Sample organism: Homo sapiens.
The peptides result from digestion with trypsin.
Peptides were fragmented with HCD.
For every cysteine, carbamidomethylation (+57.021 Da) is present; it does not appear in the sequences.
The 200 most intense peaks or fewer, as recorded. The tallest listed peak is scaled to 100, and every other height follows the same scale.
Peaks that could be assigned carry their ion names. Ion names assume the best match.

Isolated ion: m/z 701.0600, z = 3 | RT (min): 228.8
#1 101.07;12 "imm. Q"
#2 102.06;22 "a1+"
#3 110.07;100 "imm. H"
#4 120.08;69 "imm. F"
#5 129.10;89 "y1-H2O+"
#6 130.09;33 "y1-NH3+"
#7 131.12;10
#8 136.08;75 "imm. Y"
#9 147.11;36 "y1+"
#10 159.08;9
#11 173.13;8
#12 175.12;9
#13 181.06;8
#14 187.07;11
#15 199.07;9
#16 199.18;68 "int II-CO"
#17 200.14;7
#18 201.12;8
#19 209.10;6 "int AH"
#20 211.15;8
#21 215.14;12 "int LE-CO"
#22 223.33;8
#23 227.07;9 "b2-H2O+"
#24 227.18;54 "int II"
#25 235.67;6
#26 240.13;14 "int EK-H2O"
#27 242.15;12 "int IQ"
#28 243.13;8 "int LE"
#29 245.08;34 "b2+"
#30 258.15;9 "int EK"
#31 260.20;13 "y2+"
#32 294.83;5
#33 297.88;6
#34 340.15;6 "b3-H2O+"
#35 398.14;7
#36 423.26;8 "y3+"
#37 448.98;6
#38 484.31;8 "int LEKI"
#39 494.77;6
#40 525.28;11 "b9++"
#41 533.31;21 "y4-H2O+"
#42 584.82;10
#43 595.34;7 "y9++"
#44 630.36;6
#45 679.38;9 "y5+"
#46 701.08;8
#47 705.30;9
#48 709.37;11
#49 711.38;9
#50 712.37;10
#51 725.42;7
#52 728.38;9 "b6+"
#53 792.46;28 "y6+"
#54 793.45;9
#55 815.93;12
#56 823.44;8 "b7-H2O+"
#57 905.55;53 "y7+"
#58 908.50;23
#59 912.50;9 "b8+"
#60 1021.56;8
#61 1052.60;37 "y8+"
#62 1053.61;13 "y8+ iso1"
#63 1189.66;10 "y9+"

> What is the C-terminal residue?
Lysine, K.

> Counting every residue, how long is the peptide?
Number of residues: 17.

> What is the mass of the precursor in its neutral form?
It comes to 2100.158 Da, via (m/z − 1.00728) × 3.

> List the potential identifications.
1. EDLEKIIAHFLIQQYLK (confidence 99%)